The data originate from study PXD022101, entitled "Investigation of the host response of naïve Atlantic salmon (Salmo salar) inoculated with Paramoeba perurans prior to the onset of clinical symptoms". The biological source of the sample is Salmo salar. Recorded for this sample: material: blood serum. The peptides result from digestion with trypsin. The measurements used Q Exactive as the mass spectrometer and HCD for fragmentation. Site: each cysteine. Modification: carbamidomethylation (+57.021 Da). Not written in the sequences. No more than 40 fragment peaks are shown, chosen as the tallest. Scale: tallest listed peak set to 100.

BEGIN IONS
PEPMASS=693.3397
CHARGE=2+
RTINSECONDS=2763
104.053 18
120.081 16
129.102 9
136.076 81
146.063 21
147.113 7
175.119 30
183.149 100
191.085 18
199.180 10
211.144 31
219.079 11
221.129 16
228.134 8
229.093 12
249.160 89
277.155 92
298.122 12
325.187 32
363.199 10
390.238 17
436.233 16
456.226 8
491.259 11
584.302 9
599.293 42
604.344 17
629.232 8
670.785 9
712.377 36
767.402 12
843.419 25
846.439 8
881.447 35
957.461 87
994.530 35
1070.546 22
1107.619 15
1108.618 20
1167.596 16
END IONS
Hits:
* MSPINMLYFNR	0.99
Mods: none | Molecular formula: C62H96N16O16S2 | Theoretical neutral mass: 1384.6632 Da | Precursor mass error: +1.2 ppm | Share of listed intensity explained: 75% | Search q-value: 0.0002 | Stretches of unproven order: M1-S2, F9-N10
Peak labels: 183.149 int(PI-CO), 277.155 int(LY), 249.160 int(LY-CO), 957.461 y7, 136.076 imm(Y), 599.293 y4, 712.377 y5, 325.187 int(PIN), 211.144 int(PI), 175.119 y1, 843.419 y6, 1070.546 y8, 104.053 imm(M), 191.085 a2, 436.233 y3, 1167.596 y9, 120.081 imm(F), 298.122 b3-H2O, 219.079 b2, 584.302 y9(2+), 456.226 int(PINM), 228.134 int(IN)